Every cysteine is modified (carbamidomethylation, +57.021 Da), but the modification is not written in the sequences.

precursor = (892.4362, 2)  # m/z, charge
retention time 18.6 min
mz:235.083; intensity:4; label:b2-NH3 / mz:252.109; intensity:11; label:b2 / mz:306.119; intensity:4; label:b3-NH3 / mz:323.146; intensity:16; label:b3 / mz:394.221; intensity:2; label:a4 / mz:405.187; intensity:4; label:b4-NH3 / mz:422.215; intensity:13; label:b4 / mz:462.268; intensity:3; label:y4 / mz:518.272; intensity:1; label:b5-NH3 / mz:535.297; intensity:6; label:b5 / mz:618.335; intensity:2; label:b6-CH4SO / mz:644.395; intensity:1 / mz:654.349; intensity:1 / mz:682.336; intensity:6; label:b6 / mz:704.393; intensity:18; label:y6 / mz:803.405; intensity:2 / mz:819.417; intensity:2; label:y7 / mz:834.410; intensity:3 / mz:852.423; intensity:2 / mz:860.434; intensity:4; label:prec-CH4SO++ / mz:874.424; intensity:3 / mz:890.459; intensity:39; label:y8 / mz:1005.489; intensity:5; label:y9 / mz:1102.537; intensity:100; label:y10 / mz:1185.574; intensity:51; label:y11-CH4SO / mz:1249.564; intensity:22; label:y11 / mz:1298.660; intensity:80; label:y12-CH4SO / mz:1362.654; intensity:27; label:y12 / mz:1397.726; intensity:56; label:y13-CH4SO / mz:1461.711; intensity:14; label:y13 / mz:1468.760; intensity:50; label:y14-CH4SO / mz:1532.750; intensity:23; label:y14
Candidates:
- NHAVIM(ox)PDADIESTVR	0.99
Error: +0.4 ppm | Intensity explained: 98% | Cleavages seen: 10 of 15 | Neutral mass: 1782.858 Da | Order not fixed by the main ion series: N1-H2, I11-E12, S13-R16

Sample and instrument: Material from Polytomella sp. SAG 198.80 was analysed. The sample: strain: SAG 198.80; material: cells; medium: HBP medium with butyrate (1 gC/L); time: exponential growth phase. Digested with trypsin. Instrument: Q Exactive HF.